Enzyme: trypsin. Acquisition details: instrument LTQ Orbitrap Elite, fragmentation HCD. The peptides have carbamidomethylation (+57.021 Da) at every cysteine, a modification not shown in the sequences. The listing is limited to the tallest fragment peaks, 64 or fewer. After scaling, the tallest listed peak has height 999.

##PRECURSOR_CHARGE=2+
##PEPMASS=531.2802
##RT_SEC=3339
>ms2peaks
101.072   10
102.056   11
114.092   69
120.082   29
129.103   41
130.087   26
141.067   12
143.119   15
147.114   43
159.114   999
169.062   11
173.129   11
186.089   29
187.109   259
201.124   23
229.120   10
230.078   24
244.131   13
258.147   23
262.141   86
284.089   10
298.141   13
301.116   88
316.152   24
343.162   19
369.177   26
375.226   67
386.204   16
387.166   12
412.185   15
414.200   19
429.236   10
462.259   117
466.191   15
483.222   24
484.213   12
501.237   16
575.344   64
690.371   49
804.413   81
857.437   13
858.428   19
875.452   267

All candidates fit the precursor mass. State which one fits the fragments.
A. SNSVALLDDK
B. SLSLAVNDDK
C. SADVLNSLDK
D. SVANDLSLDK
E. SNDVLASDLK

The answer is D.

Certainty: 0.99
Assigned peaks:
129.103	y1-H2O
130.087	y1-NH3
147.114	y1
159.114	a2
173.129	internal-LS-CO
186.089	internal-AN
187.109	b2
201.124	internal-LS
229.120	internal-DL
230.078	internal-ND
244.131	y2-H2O
258.147	b3
262.141	y2
298.141	internal-DLS-H2O
301.116	internal-AND
316.152	internal-DLS
343.162	internal-NDL
375.226	y3
414.200	internal-ANDL
429.236	internal-DLSL
462.259	y4
575.344	y5
690.371	y6
804.413	y7
857.437	y8-H2O
858.428	y8-NH3
875.452	y8